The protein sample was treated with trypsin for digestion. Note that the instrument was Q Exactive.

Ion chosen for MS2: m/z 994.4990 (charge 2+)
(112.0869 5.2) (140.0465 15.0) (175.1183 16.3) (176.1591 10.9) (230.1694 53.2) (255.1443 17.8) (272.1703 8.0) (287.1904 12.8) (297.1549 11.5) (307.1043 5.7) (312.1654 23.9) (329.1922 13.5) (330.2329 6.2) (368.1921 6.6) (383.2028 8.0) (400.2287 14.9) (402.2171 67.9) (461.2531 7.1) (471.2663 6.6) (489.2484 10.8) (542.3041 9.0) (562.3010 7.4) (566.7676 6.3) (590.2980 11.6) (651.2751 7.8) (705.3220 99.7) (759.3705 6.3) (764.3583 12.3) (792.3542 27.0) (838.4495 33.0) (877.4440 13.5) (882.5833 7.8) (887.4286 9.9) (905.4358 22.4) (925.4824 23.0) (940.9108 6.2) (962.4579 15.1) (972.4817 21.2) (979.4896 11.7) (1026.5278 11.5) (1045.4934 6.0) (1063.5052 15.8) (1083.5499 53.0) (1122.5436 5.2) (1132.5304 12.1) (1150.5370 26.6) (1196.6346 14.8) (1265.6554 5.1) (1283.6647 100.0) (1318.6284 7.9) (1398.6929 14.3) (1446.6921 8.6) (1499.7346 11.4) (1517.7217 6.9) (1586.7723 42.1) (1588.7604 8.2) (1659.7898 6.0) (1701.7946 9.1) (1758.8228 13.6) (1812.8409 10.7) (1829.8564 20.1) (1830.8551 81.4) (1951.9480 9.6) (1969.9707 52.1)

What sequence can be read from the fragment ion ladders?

The precursor m/z of 994.4990 at charge 2+ translates to a neutral mass of 1986.983 Da.

From the C-terminus, the y series, with water plus one proton (19.018) as its origin:
y1 175.1183: +156.1005 = R
y2 272.1703: +97.0520 = P
y3 329.1922: +57.0219 = G
y4 400.2287: +71.0365 = A
y5 471.2663: +71.0376 = A
y6 542.3041: +71.0378 = A
y? 838.4495: +296.1454 = a stretch of undetermined residues
y? 925.4824: +87.0329 = S
y? 1026.5278: +101.0454 = T
y? 1083.5499: +57.0221 = G
y? 1196.6346: +113.0847 = L/I
y? 1283.6647: +87.0301 = S
y? 1398.6929: +115.0282 = D
y? 1499.7346: +101.0417 = T
y? 1586.7723: +87.0377 = S
y? 1701.7946: +115.0223 = D
Intact peptide (MH+) less the final y ion: 286.20 = G with the terminal +229.16

b ladder as read from the N-terminus, with a proton (1.007) as the base:
b1 287.1904: +286.1831 = G with the terminal +229.16
b2 402.2171: +115.0267 = D
b3 489.2484: +87.0313 = S
b4 590.2980: +101.0496 = T
b5 705.3220: +115.0240 = D
b6 792.3542: +87.0322 = S
b7 905.4358: +113.0816 = L/I
b8 962.4579: +57.0221 = G
b9 1063.5052: +101.0473 = T
b10 1150.5370: +87.0318 = S
b12 1318.6284: +168.0914 = a gap consistent with A + P
b13 1446.6921: +128.0637 = Q
b14 1517.7217: +71.0296 = A
b15 1588.7604: +71.0387 = A
b16 1659.7898: +71.0294 = A
From the final b ion to the full peptide (MH+, water subtracted): 310.19 = a stretch of undetermined residues

From these steps alone: (tmt)-GDSTDSLGTS{168.0914}QAAAGPR. Mass does not tell L from I, so L stands for either.

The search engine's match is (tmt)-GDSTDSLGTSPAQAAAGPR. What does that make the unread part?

168.0914 Da is PA, whose residues add up to 168.090.
Peptide mass: 1986.981 Da (calculated).

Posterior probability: 0.99
Fragment annotation: Imm-R-NH3 = 112.0869, y(1) = 175.1183, tag ion = 230.1694, y(2)-NH3 = 255.1443, y(2) = 272.1703, b(1) = 287.1904, int(PAQ) = 297.1549, y(3)-NH3 = 312.1654, y(3) = 329.1922, int(PAQA) = 368.1921, y(4)-NH3 = 383.2028, y(4) = 400.2287, b(2) = 402.2171, a(3) = 461.2531, y(5) = 471.2663, b(3) = 489.2484, y(6) = 542.3041, a(4) = 562.3010, b(4) = 590.2980, b(5) = 705.3220, a(6) = 764.3583, b(6) = 792.3542, y(9) = 838.4495, a(7) = 877.4440, b(7)-H2O = 887.4286, b(7) = 905.4358, y(10) = 925.4824, b(8) = 962.4579, y(11) = 1026.5278, b(9)-H2O = 1045.4934, b(9) = 1063.5052, y(12) = 1083.5499, a(10) = 1122.5436, b(10)-H2O = 1132.5304, b(10) = 1150.5370, y(13) = 1196.6346, y(14)-H2O = 1265.6554, y(14) = 1283.6647, b(12) = 1318.6284, y(15) = 1398.6929, b(13) = 1446.6921, y(16) = 1499.7346, b(14) = 1517.7217, y(17) = 1586.7723, b(15) = 1588.7604, b(16) = 1659.7898, y(18) = 1701.7946